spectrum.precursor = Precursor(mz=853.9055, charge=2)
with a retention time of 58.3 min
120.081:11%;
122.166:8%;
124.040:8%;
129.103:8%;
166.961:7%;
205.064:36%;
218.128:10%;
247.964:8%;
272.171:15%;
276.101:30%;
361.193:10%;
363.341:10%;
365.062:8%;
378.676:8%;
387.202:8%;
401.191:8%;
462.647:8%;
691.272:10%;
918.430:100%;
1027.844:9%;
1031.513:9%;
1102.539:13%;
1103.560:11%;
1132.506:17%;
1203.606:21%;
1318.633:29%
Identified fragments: 120.081 = imm. F, 205.064 = b2, 272.171 = y2, 276.101 = b3, 918.430 = y8, 1031.513 = y9, 1102.539 = y10, 1203.606 = y11, 1318.633 = y12
Putative peptide: GM[+15.9949]AIDTALPSGEEFPR 99%
Modified residues: oxidation on M2
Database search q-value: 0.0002

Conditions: Peptides were produced with trypsin as the protease. Fragment spectra were generated by HCD and measured on Q Exactive.